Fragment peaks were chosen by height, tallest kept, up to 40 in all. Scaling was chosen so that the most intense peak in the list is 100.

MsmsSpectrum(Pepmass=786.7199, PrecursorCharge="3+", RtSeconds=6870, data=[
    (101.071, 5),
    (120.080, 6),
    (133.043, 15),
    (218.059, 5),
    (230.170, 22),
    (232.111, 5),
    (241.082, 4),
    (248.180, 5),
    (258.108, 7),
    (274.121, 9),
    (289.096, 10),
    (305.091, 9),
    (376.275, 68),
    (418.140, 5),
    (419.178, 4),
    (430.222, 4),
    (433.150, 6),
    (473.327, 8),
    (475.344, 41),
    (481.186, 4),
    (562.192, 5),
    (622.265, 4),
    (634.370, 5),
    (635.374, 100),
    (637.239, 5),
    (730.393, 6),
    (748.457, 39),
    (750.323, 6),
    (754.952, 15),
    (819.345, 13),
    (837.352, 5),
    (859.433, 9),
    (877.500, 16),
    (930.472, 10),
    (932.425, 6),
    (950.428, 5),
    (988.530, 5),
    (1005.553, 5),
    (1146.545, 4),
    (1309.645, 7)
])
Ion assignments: 101.07 (immonium Q), 120.08 (immonium F), 133.04 (immonium C(cam)), 218.06 (int C[Carbamidomethyl]G), 230.17 (whole tag), 258.11 (int QE), 274.12 (b2), 289.10 (int C[Carbamidomethyl]Q), 305.09 (int C[Carbamidomethyl]GS), 376.28 (y1), 418.14 (int C[Carbamidomethyl]QE), 433.15 (int SGC[Carbamidomethyl]Q), 475.34 (y2), 622.27 (b6), 635.37 (y3), 748.46 (y4), 750.32 (b7), 819.35 (b8-H2O), 837.35 (b8), 877.50 (y5), 932.43 (b9-H2O), 988.53 (y6-NH3), 1005.55 (y6), 1309.65 (y9)
Leading candidate: LC[Carbamidomethyl]GSGFQSIVSGC[Carbamidomethyl]QEIC[Carbamidomethyl]VK[TMT6plex], confident, 99%
Modifications: carbamidomethylation on C2, carbamidomethylation on C13, carbamidomethylation on C17 and a TMT 6/10/11-plex tag on K19; Molecular formula: C96[13C]4H165N26[15N]O32S3; Calculated mass: 2357.1381 Da; Precursor error: -0.1 ppm; Share of listed intensity explained: 81%; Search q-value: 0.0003; Protein match: Acetyl-CoA acyltransferase 2 (ACAA2, A0ABI7Y556); Position in protein: 91-109; Residues whose order the peaks leave open: L1-C2, G3-F6, I9-V10, S11-C13

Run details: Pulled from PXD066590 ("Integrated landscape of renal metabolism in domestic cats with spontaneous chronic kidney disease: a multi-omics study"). Taxonomy: Felis catus. Experimental condition: material: kidney medulla. Digestion of the proteins employed trypsin. MS/MS acquired on Orbitrap Fusion Lumos.